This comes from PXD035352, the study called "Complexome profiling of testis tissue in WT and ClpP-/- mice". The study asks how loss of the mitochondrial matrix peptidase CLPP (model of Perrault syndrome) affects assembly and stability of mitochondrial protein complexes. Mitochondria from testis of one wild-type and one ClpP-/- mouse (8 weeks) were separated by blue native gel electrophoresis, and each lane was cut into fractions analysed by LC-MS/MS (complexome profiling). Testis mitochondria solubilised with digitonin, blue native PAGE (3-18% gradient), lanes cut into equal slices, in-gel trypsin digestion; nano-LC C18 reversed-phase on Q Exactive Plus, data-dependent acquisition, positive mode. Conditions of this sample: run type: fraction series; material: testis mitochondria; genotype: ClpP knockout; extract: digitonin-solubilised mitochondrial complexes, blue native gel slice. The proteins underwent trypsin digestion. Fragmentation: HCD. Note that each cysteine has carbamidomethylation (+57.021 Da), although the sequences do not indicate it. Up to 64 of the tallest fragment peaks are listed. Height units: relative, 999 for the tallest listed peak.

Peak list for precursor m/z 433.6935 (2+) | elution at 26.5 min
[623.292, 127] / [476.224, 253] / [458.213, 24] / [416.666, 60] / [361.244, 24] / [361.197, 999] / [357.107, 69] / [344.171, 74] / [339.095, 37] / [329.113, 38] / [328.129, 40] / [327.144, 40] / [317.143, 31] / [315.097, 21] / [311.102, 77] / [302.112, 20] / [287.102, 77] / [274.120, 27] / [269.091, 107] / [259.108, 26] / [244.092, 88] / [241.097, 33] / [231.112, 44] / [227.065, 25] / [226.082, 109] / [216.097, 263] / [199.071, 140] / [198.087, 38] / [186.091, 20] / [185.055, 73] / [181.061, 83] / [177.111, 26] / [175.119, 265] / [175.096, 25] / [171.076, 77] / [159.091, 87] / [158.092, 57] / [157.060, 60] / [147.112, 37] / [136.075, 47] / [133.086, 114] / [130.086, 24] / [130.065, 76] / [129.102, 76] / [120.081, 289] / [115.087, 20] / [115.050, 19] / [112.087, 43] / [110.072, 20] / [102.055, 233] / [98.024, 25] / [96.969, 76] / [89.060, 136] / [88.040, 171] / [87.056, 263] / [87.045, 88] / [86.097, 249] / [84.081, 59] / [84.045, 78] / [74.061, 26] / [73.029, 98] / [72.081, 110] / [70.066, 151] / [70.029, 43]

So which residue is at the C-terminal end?
That is arginine (R).

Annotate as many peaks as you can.
y1 175.119, y4 476.224, y5 623.292, b2 244.092, y1-NH3 158.092, b2-H2O 226.082, b2-NH3 227.065, a2 216.097, P immonium 70.066, Q-NH3 immonium 84.045, D immonium 88.040, R-NH3 immonium 112.087, F immonium 120.081

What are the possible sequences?
QDFPGM(+15.99)R
Estimated probability: 85%
Alternative assignments: QDFP(+15.99)GMR (confidence 5%)